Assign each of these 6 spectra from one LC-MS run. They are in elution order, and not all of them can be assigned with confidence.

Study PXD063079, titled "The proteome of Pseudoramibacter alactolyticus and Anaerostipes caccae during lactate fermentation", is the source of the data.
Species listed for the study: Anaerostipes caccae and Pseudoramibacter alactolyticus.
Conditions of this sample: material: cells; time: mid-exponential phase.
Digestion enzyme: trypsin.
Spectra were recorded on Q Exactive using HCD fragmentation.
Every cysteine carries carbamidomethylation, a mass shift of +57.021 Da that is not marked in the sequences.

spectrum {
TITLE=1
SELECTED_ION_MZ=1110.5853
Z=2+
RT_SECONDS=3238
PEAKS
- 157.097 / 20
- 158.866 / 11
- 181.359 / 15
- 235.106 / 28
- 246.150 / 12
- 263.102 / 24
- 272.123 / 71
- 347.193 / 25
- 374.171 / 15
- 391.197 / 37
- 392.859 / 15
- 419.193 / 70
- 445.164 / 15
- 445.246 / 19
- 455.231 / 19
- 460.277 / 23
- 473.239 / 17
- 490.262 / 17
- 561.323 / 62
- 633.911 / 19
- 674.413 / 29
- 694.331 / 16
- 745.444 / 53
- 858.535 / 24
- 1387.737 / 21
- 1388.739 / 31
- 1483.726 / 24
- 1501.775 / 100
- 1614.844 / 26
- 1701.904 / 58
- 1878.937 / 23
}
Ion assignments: y3 at 347.193, y4 at 460.277, y5 at 561.323, y6 at 674.413, y7 at 745.444, y8 at 858.535, y13 at 1387.737, y14 at 1501.775, y15 at 1614.844, y16 at 1701.904, b2 at 157.097, b3 at 272.123, b4 at 419.193, a4 at 391.197, internal DF-28 at 235.106, internal DF at 263.102, internal NTDN at 445.164, y13 iso1 at 1388.739
Assignment: GVDFVSINTDNQALALTLAEK selected as M+1, probability 0.99
Mods: none | Calculated monoisotopic mass: 2218.1481 Da | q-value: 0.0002

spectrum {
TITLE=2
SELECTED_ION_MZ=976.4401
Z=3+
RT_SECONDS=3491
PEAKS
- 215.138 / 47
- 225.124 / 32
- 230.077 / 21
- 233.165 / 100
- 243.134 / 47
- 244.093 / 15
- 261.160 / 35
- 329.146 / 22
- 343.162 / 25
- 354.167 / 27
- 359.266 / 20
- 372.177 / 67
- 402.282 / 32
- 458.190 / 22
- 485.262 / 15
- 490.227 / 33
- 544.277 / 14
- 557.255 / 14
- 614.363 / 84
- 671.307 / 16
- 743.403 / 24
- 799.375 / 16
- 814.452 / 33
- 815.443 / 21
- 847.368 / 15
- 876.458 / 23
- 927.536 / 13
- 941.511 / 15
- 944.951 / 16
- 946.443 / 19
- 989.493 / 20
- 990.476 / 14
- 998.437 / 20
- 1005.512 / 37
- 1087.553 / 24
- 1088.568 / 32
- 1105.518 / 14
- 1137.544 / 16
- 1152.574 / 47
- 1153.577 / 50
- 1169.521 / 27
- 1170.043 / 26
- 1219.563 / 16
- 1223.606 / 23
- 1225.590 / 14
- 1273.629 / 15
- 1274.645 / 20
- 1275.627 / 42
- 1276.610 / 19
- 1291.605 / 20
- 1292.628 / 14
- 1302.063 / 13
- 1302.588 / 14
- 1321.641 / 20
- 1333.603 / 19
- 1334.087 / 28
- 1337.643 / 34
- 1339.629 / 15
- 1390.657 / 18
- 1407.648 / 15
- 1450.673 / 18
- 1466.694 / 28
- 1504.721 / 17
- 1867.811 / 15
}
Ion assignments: y3 at 402.282, y5 at 614.363, y6 at 743.403, y7 at 814.452, y8 at 927.536, y9 at 1087.553, y9^2 at 544.277, y11 at 1275.627, y12 at 1390.657, y17^2 at 998.437, y21^2 at 1219.563, y23^2 at 1334.087, b2 at 261.160, b4 at 490.227, a2 at 233.165, internal NDV at 329.146, internal IND at 343.162, internal NDVE at 458.190
Assignment: FINDVEN(deam)VESEM(ox)LDGMCLAEPDKVR, probability 0.50 / FIN(deam)DVENVESEM(ox)LDGMCLAEPDKVR, probability 0.20 / FINDVENVESEM(ox)LDGMCLAEPDKVR selected as M+1, probability 0.15
Either deamidation, or the instrument picked a heavier isotope.

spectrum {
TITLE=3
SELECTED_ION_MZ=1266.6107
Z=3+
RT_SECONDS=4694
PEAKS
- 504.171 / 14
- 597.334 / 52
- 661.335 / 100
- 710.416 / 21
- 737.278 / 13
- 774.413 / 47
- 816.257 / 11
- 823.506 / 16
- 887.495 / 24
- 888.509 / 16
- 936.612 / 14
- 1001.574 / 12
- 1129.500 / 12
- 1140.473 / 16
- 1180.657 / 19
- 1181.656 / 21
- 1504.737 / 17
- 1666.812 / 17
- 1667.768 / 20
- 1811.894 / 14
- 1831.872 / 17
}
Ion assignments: y5 at 661.335, y6 at 774.413, y7 at 887.495, y13 at 1666.812, b10 at 1129.500, y5-64 at 597.334, y6-64 at 710.416, y7-64 at 823.506, y10-64 at 1180.657, y14-18 at 1811.894, y33-18^2 at 1831.872, internal CVED at 504.171, y10-64 iso1 at 1181.656
Assignment: NFVNFAGYESPGLTSAPAAAYYCVEDIILPM(ox)LER selected as M+3, probability 0.50 / NFVNFAGYESPGLTSAPAAAYYCVEDIILP(ox)MLER selected as M+3, probability 0.05
Positional isomers that this scan does not fully resolve.

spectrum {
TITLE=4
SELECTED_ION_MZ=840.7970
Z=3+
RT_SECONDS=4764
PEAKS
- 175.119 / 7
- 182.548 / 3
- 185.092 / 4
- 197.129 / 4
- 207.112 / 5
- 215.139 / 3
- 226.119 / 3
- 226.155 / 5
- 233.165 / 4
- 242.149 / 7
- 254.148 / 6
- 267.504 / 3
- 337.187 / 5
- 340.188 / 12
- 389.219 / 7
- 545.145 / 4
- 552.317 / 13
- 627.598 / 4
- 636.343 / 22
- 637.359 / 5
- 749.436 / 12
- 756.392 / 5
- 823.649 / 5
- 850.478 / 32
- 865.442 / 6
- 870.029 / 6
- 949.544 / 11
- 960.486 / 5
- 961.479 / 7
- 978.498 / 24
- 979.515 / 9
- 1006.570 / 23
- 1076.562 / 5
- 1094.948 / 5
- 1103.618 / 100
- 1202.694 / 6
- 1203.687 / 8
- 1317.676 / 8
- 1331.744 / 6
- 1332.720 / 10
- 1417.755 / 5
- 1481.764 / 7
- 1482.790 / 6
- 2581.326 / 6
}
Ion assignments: y1 at 175.119, y5 at 636.343, y6 at 749.436, y7 at 850.478, y8 at 949.544, y9 at 1006.570, y10 at 1103.618, y10^2 at 552.317, y11 at 1202.694, y12 at 1331.744, b3 at 242.149, b4 at 389.219, b9 at 978.498, b12 at 1317.676, b9-18 at 960.486, b9-17 at 961.479, internal VP at 197.129, internal TL at 215.139, internal VPG at 254.148, internal PLE at 340.188, y11 iso1 at 1203.687
Assignment: AGLFLSFQNPLEVPGVTLSNFIR selected as M+1, probability 0.99
Mods: none | Calculated monoisotopic mass: 2518.3584 Da | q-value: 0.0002

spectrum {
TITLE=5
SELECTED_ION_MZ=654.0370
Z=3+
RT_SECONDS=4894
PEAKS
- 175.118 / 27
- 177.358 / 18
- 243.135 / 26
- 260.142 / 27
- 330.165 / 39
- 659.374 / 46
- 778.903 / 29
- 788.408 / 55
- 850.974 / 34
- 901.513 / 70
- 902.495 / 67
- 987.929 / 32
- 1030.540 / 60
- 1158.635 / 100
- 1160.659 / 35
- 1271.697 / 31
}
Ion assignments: y1 at 175.118, y5 at 659.374, y6 at 788.408, y8 at 1030.540, y9 at 1158.635, b2 at 260.142, internal EL at 243.135, internal TDL at 330.165
Assignment: MKVTDLLKELEELIER selected as M+1, probability 0.99
Mods: none | Calculated monoisotopic mass: 1958.0758 Da | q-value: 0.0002

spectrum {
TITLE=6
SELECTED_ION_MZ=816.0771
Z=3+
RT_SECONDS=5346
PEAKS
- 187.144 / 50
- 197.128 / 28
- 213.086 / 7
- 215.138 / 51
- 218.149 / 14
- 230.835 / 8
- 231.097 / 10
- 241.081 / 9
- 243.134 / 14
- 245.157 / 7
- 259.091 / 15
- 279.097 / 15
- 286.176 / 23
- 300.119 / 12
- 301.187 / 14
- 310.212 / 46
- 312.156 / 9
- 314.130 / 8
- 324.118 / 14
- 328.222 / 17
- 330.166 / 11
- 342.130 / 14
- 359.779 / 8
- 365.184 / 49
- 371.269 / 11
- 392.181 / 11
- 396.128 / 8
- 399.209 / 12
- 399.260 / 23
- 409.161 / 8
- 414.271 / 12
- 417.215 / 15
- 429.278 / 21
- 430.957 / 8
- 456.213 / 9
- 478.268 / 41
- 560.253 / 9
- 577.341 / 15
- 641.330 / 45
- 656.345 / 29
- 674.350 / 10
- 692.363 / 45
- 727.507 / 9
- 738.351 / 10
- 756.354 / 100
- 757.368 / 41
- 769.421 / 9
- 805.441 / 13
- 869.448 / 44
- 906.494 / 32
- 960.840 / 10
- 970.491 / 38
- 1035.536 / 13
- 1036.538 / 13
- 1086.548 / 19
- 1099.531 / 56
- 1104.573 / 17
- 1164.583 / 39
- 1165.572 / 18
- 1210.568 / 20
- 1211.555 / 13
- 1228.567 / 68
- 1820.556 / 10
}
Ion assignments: y2 at 218.149, y3 at 365.184, y4 at 478.268, y5 at 641.330, y6 at 756.354, y7 at 869.448, y8 at 970.491, y9 at 1099.531, y10 at 1228.567, b2 at 215.138, b3 at 328.222, b4 at 399.260, b7 at 674.350, y3-64 at 301.187, y4-64 at 414.271, y6-64 at 692.363, y6-18 at 738.351, y7-64 at 805.441, y8-64 at 906.494, y9-64 at 1035.536, y10-18 at 1210.568, y10-17 at 1211.555, b2-18 at 197.128, b3-18 at 310.212, b7-18 at 656.345, b8-18 at 769.421, b11-18 at 1086.548, a2 at 187.144, internal ET-18 at 213.086, internal ET at 231.097, internal EE-18 at 241.081, internal IE at 243.134, internal EE at 259.091, internal DY at 279.097, internal TIA at 286.176, internal ITD-18 at 312.156, internal ITD at 330.166, internal IDY at 392.181, internal TIAM at 417.215, y9-64 iso1 at 1036.538
Assignment: ITIAMGSITDTIEETIDYLM(ox)AK selected as M+1, probability 0.99
Mods: oxidation on M20 | Calculated monoisotopic mass: 2444.2066 Da | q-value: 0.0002